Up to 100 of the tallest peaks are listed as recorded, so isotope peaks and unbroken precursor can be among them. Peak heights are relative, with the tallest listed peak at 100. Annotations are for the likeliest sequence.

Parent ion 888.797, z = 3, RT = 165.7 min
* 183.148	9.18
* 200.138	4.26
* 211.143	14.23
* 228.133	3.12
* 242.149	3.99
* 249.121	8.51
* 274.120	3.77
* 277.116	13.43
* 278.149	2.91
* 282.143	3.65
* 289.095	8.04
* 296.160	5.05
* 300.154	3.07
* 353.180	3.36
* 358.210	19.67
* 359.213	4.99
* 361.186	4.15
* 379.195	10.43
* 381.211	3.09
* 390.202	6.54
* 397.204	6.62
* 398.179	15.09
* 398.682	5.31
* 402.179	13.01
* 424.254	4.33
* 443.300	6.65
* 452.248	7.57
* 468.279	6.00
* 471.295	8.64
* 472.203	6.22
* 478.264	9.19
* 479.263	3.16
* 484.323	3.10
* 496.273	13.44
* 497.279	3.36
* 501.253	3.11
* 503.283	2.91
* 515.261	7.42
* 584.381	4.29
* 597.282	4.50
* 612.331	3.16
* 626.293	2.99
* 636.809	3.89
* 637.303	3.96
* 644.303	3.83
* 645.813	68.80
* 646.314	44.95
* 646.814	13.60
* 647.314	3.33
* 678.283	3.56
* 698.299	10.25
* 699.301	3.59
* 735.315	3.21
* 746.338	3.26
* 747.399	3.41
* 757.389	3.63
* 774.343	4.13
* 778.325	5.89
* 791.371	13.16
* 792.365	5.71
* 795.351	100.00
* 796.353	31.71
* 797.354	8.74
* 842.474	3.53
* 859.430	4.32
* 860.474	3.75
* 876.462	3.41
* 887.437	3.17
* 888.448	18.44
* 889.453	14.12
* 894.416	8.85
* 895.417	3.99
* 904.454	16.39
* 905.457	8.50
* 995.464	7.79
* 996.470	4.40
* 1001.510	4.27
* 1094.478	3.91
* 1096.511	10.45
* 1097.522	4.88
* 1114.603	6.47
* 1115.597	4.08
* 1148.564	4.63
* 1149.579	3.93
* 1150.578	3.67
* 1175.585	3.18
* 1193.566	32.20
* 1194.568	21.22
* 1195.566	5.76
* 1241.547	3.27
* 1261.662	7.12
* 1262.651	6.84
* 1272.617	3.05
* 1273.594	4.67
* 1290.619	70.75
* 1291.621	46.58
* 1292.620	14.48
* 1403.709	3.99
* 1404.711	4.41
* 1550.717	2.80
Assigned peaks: y(3)+ = 472.203 | y(5)+ = 698.299 | y(6)+ = 795.351 | y(6)++ = 398.179 | y(7)+ = 894.416 | y(8)+ = 995.464 | y(9)+ = 1096.511 | y(10)+ = 1193.566 | y(10)++ = 597.282 | y(11)+ = 1290.619 | y(11)++ = 645.813 | y(12)+ = 1403.709 | b(2)+ = 277.116 | b(3)+ = 390.202 | b(5)+ = 678.283 | b(6)+ = 791.371 | b(7)+ = 904.454 | b(8)+ = 1001.510 | b(9)+ = 1114.603 | b(10)+ = 1261.662 | y(6)-NH3+ = 778.325 | y(11)-H2O+ = 1272.617 | y(11)-NH3+ = 1273.594 | y(11)-H2O++ = 636.809 | y(11)-NH3++ = 637.303 | b(6)-NH3+ = 774.343 | a(2)+ = 249.121 | a(7)+ = 876.462 | int(LP-CO) = 183.148 | int(LP) = 211.143 | int(QL) = 242.149 | int(LC[Carbamidomethyl]) = 274.120 | int(PPT-H2O) = 278.149 | int(PTT-H2O) = 282.143 | int(C[Carbamidomethyl]Q) = 289.095 | int(PPT) = 296.160 | int(PTT) = 300.154 | int(PLF) = 358.210 | int(PPTT) = 397.204 | int(LC[Carbamidomethyl]Q) = 402.179 | int(LPLF) = 471.295 | int(PPTTV) = 496.273 | int(LC[Carbamidomethyl]QL) = 515.261 | int(PLF) iso1 = 359.213 | y(6)++ iso1 = 398.682 | int(PPTTV) iso1 = 497.279 | y(11)++ iso1 = 646.314 | y(11)++ iso2 = 646.814 | y(11)++ iso3 = 647.314 | y(5)+ iso1 = 699.301 | y(6)+ iso1 = 796.353 | y(6)+ iso2 = 797.354 | y(7)+ iso1 = 895.417 | b(7)+ iso1 = 905.457 | y(8)+ iso1 = 996.470 | y(9)+ iso1 = 1097.522 | b(9)+ iso1 = 1115.597 | y(10)+ iso1 = 1194.568 | y(10)+ iso2 = 1195.566 | y(11)+ iso1 = 1291.621 | y(11)+ iso2 = 1292.620 | y(12)+ iso1 = 1404.711
Call: FELC[Carbamidomethyl]QLLPLFLPPTTVPPEC[Carbamidomethyl]HR
Chance of being right: 0.99
Could also be: none close
Explained intensity: 81% | Protein: Neurochondrin (Ncdn, Q9Z0E0) | Organism: Mus musculus | Order not fixed by the main ion series: F1-E2, C4-Q5, P18-E19, C20-R22

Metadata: Derived from Mus musculus. Sample conditions: genotype: wild type. Protease for the digest: trypsin. Spectra from Q Exactive Plus, fragmentation method HCD.